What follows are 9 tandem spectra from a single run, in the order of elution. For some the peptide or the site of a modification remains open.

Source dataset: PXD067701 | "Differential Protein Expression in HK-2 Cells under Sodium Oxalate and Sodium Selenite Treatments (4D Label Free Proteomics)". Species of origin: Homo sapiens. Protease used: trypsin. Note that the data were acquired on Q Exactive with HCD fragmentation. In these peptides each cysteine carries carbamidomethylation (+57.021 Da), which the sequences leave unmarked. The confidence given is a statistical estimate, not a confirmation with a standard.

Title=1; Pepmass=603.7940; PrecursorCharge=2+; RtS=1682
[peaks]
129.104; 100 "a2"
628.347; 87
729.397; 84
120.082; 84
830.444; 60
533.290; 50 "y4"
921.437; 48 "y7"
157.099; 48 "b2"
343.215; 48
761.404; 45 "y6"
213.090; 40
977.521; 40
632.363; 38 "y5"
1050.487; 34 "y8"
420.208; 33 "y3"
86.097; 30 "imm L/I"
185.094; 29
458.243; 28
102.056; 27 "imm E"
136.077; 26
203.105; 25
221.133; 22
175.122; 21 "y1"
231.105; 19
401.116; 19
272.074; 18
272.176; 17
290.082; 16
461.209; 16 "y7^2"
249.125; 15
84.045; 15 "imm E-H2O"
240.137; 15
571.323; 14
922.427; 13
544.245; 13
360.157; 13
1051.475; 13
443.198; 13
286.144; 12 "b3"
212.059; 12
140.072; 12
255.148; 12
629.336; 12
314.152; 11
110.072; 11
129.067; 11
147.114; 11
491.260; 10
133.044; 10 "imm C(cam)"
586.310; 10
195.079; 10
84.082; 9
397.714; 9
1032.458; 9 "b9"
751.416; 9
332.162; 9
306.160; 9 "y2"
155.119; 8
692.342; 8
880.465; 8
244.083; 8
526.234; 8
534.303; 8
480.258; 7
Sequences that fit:
* GVECEVINMR 0.99

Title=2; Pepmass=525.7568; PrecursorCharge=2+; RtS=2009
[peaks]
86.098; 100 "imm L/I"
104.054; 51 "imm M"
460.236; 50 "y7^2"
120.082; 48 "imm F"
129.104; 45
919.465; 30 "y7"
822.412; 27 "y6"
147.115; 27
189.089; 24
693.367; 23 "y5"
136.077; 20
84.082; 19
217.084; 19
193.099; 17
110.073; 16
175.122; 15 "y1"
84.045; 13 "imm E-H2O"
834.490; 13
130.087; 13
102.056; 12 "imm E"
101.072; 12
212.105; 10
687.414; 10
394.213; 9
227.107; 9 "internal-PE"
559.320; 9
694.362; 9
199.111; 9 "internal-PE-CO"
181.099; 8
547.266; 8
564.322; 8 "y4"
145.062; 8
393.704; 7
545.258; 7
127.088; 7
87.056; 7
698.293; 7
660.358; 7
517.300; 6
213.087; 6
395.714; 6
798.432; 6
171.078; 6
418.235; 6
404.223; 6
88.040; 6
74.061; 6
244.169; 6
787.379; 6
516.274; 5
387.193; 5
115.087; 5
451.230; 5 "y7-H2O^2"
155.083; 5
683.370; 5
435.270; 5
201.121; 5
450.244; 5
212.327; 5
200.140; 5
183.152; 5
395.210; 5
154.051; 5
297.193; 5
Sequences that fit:
* MPEEEFLR 0.99

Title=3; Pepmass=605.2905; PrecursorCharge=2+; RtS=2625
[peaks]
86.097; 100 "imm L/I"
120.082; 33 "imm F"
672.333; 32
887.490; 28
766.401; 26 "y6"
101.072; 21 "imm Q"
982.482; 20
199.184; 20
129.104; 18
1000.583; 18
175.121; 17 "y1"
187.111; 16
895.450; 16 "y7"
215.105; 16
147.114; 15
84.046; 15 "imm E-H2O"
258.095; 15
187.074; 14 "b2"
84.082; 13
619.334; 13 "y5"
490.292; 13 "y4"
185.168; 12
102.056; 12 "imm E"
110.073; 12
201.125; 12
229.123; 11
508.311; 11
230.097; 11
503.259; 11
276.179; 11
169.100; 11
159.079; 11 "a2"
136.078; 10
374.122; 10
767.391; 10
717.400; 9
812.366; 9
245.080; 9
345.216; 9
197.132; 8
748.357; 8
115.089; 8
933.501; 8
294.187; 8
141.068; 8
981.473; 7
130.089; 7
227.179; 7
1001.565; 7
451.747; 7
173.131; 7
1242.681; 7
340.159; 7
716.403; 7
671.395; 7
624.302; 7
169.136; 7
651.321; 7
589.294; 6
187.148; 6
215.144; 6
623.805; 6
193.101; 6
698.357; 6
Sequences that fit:
* GEQEFEALMR 0.90

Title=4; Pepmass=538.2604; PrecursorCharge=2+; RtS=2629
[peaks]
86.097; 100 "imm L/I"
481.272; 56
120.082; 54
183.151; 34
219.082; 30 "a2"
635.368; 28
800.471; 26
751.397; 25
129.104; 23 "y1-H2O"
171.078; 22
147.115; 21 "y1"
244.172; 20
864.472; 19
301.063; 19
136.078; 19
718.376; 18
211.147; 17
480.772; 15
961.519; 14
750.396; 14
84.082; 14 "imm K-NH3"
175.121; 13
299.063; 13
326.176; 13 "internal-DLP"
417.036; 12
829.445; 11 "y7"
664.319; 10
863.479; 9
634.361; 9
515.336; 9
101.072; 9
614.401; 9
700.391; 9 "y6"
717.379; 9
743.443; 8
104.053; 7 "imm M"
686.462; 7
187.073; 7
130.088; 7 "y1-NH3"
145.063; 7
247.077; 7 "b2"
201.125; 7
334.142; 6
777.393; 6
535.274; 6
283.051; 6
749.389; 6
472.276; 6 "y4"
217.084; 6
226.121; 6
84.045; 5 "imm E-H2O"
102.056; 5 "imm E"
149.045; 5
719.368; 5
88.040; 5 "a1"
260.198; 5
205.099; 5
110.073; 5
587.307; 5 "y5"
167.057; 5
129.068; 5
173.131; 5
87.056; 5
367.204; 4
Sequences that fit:
* DMELDDLPK 0.85

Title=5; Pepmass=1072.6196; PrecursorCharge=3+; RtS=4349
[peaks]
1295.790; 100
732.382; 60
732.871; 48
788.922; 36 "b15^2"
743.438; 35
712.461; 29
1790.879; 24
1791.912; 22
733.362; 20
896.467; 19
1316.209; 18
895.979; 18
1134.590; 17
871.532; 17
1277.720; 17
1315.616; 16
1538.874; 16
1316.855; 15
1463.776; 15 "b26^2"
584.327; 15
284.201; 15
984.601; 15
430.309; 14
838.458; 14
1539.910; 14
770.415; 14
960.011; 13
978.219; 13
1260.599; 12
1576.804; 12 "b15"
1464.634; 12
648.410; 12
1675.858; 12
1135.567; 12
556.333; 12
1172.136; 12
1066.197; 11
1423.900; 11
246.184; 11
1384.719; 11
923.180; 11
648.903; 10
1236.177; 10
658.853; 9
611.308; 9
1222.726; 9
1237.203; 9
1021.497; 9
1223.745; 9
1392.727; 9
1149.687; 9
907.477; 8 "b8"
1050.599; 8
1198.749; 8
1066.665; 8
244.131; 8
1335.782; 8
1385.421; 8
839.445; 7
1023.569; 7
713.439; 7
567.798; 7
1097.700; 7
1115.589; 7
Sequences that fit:
* VQHVVQESPPAFLSGLAQRVCIQRKPLR with an M+2 precursor 0.30

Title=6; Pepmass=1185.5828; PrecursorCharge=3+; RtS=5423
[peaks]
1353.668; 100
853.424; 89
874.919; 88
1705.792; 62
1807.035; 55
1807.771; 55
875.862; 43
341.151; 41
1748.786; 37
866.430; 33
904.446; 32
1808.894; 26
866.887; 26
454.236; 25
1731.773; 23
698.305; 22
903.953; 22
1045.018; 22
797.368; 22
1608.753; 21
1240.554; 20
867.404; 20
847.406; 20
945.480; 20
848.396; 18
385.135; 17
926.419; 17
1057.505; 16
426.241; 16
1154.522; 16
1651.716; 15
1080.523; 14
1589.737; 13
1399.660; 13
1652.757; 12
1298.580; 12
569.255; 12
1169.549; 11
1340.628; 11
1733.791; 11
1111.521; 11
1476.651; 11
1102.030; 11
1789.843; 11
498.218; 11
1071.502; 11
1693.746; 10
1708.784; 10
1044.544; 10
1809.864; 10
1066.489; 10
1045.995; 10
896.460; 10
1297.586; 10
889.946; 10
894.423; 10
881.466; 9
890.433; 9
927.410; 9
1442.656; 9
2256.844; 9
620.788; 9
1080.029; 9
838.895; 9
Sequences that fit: no peptide assigned

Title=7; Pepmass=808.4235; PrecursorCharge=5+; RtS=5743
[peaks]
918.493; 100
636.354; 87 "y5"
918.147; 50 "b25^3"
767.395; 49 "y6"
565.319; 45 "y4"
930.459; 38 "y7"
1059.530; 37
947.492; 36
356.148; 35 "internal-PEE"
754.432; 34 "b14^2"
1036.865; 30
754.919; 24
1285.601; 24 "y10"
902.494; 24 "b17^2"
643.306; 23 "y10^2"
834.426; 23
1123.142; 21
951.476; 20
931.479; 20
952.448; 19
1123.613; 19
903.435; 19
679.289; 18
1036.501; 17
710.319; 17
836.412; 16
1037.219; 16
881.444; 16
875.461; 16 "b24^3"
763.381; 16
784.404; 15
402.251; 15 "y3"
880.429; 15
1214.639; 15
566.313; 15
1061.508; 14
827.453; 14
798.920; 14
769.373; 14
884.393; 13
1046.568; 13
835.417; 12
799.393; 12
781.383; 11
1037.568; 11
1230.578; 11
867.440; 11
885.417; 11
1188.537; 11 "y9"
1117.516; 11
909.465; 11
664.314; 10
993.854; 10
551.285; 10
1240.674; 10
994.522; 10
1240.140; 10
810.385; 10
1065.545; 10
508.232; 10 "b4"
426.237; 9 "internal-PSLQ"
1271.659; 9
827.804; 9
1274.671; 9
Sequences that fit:
* LCPHPLLRPPPSAAPQAILCHPSLQPEEYMAYVQR with an M+1 precursor 0.60
* LCPHPLLRPPPSAAPQAILCHPSLQ[Deamidated]PEEYMAYVQR 0.25
The 1 Da shift has two readings: isotope or deamidation.

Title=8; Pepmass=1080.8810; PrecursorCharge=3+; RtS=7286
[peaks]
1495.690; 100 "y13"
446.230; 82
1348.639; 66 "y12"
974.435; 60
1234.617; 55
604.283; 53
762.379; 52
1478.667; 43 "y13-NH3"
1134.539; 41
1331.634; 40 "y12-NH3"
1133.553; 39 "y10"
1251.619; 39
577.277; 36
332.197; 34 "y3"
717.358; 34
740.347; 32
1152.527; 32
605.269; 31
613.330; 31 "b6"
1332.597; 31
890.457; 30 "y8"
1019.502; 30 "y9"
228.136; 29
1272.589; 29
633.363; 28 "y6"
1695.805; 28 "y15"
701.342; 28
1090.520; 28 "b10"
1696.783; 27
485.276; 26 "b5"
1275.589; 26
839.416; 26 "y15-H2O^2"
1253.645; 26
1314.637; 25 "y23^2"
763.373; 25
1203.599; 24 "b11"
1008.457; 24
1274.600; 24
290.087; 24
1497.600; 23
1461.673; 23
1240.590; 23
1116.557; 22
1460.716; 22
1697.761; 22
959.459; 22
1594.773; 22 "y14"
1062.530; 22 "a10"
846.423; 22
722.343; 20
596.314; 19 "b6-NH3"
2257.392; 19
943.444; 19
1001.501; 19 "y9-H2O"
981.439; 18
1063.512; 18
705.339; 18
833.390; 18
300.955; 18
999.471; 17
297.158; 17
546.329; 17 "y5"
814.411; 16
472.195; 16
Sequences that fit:
* SGLNLQSQFN[Deamidated]LENVTVFNTNEQESTLGQK 0.55
* SGLNLQSQ[Deamidated]FNLENVTVFNTNEQESTLGQK 0.10
* SGLNLQ[Deamidated]SQFNLENVTVFNTNEQESTLGQK 0.10
* SGLNLQSQFNLENVTVFNTNEQESTLGQK with an M+1 precursor 0.05

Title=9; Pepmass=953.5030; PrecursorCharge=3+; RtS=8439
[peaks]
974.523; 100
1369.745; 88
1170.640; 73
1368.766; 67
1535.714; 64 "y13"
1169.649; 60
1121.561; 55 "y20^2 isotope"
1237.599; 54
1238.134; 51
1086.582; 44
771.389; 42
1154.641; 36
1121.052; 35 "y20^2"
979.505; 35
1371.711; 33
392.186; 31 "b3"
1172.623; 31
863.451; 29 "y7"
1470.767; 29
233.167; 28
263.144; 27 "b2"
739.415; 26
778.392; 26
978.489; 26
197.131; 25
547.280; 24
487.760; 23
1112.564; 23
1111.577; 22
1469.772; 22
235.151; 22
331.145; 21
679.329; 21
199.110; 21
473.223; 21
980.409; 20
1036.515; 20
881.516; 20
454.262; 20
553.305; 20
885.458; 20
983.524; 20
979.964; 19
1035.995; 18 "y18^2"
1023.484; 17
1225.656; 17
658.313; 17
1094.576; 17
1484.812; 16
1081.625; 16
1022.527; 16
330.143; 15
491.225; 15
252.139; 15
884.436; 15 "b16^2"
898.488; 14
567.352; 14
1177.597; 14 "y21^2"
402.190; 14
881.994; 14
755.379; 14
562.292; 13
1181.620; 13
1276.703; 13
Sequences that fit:
* VYELLGLLGEVHPSEMIN[Deamidated]NAENLFR 0.45